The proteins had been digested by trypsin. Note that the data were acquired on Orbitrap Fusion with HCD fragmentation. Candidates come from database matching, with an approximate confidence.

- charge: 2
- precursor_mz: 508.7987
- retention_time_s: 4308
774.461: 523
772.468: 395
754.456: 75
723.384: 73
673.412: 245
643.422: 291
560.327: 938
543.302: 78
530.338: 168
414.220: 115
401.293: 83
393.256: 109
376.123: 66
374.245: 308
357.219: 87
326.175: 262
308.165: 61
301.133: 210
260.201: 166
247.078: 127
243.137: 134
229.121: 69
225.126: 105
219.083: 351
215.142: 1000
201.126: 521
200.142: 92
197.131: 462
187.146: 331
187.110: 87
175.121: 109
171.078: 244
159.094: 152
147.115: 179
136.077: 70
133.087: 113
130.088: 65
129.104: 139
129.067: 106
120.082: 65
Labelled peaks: 147.115 (y1+ +K); 260.201 (y2+ +L); 374.245 (y3+ +N); 560.327 (y4+ +W); 673.412 (y5+ +L); 774.461 (y6+ +T); 243.137 (b2+ +EI); 129.104 (y1-H2O+); 130.088 (y1-NH3+); 357.219 (y3-NH3+); 543.302 (y4-NH3+); 225.126 (b2-H2O+); 326.175 (b3-H2O+); 215.142 (a2+); 301.133 (internal WN); 414.220 (internal LWN); 159.094 (imm(W))
Top candidate: EITLWNLK
Assignment confidence: firm, 99%
PTMs: none; Molecular formula: C48H77N11O13; Precursor mass error: +12.4 ppm; Explained intensity: 54%; Bonds covered: 6 of 7; Order not shown by the fragments: E1-I2
Likely also present: DMELELLR (2+, m/z 509.77): 175.121 (y1+); 247.078 (b2+); 376.123 (b3+); 401.293 (y3+); 530.338 (y4+); 643.422 (y5+); 772.468 (y6+)